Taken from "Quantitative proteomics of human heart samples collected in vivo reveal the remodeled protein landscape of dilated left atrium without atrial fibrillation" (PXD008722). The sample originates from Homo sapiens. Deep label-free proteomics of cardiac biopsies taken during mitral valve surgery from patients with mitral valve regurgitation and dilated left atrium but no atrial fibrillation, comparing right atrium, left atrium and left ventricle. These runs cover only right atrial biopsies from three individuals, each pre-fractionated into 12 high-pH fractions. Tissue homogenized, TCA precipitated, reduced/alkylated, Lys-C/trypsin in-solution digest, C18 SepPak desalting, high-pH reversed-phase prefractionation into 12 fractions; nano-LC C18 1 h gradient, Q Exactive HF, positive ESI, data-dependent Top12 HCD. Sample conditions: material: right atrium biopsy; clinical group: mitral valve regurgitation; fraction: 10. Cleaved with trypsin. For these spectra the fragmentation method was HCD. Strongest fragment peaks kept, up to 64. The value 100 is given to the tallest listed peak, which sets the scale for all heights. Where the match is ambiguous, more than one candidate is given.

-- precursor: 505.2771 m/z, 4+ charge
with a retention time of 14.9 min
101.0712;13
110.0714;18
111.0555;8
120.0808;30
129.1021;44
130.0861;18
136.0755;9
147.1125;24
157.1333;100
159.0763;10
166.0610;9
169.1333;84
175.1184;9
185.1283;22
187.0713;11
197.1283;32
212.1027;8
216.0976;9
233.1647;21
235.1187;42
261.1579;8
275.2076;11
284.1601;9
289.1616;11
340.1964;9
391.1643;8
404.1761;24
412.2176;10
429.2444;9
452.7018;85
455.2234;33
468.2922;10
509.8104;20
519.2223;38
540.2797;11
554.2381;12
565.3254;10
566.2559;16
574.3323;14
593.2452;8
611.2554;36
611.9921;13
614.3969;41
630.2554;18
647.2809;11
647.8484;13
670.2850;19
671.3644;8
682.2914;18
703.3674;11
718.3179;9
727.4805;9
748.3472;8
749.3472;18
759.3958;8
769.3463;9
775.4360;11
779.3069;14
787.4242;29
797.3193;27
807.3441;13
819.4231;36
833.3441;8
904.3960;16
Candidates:
* AIPVSQQM(+15.99)EGPHLPNKKK, probability 99%
Formula: C88H148N26O26S
Precursor error: +0.7 ppm
Intensity explained: 39%
Cleavages seen: 9 of 17
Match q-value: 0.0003
Organism: Homo sapiens
Neutral mass: 2017.079 Da
Residues the ladder does not order: A1-I2, P3-V4, S5-Q7, G10-H12, P14-K16
Peaks accounted for:
mz,ion
101.07,Imm-Q
110.07,Imm-H
129.10,y(1)-H2O
130.09,y(1)-NH3
147.11,y(1)
157.13,a(2)
185.13,b(2)
275.21,y(2)
284.16,internal PVS
340.20,internal PNK
412.22,internal PVSQ
468.29,internal PNKK
509.81,y(9)²⁺
540.28,internal PVSQQ
565.33,y(10)-H2O²⁺
574.33,y(10)²⁺
611.99,y(16)³⁺
614.40,y(5)
647.85,y(11)²⁺
703.37,y(12)-NH3²⁺
727.48,y(6)
787.42,y(14)-CH4SO²⁺
819.42,y(14)²⁺